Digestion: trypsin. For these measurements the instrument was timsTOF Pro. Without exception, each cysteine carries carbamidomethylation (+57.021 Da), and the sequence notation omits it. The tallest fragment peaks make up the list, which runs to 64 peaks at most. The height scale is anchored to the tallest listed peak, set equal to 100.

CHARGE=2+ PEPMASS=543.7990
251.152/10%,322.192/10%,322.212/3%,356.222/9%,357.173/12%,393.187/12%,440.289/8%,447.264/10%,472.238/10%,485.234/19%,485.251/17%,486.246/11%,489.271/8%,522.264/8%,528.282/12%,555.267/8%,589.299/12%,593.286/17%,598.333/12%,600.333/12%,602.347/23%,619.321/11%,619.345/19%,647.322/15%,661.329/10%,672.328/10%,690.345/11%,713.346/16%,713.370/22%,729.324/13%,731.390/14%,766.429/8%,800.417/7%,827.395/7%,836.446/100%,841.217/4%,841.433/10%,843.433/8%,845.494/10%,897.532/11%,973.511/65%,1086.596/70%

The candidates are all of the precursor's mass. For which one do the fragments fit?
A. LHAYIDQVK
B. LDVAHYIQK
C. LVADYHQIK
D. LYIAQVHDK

Choose A, LHAYIDQVK. Matches among the b and y ions: 10 for A, 1 for B, 2 for C and 1 for D.

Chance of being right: 99%
Annotated peaks: b2 = 251.152, b3 = 322.192, y4-17 = 472.238, b4 = 485.251, y4 = 489.271, b5 = 598.333, y5 = 602.347, b6 = 713.370, y7 = 836.446, b7 = 841.433, y8 = 973.511, parent = 1086.596